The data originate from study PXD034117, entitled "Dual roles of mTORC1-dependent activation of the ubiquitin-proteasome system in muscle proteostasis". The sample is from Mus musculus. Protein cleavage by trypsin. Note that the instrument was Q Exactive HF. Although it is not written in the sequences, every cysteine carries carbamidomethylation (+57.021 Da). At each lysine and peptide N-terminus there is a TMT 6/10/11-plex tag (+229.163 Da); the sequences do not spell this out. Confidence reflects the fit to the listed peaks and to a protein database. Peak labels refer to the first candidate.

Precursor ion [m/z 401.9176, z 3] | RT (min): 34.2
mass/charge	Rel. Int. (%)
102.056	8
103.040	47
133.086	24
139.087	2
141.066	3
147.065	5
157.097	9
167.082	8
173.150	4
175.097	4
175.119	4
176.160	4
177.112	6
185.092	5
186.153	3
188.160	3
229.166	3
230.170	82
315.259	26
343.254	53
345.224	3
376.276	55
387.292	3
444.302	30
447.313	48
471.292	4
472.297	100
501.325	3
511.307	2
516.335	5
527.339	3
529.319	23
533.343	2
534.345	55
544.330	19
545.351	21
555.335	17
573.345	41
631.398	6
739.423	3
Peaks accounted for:
m/z 376.28: y1
m/z 447.31: y2
m/z 534.35: y3
m/z 631.40: y4
m/z 343.25: b1
m/z 472.30: b2
m/z 573.35: b3
m/z 516.34: y3-H2O
m/z 555.34: b3-H2O
m/z 739.42: b5-H2O
m/z 315.26: a1
m/z 444.30: a2
m/z 545.35: a3
m/z 157.10: int(PS-CO)
m/z 167.08: int(PS-H2O)
m/z 185.09: int(PS)
m/z 102.06: immonium E
m/z 230.17: cleaved tag
Candidate peptides:
- LETPSAK - 99%
Formula: C48[13C]8H96N10[15N]2O16; Monoisotopic mass: 1202.7276 Da; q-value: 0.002; Observed mass: 1202.731 Da; Residues the ladder does not order: none